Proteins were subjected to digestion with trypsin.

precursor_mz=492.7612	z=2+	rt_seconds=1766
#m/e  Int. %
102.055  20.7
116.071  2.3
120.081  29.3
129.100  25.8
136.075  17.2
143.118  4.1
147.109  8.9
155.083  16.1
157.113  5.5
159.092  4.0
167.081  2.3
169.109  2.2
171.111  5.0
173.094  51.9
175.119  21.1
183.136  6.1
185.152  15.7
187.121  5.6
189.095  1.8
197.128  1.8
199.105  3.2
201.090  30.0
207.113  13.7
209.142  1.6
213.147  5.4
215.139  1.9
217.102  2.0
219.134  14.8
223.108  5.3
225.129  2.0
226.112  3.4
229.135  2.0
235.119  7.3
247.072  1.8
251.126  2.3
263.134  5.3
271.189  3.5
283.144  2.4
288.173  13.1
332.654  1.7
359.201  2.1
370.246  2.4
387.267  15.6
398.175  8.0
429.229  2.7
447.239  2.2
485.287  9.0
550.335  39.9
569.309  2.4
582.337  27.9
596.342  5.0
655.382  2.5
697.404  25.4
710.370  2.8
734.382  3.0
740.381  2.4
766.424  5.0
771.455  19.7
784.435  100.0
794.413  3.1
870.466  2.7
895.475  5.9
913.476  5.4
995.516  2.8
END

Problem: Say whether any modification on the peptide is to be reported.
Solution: Nope.

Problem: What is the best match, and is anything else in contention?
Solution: {"AESFYVLR": 0.99}

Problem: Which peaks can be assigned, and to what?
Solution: 102.055 = imm(E), 120.081 = imm(F), 136.075 = imm(Y), 173.094 = a2, 175.119 = y1, 201.090 = b2, 370.246 = y3-NH3, 387.267 = y3, 550.335 = y4, 697.404 = y5, 766.424 = y6-H2O, 784.435 = y6, 895.475 = y7-H2O, 913.476 = y7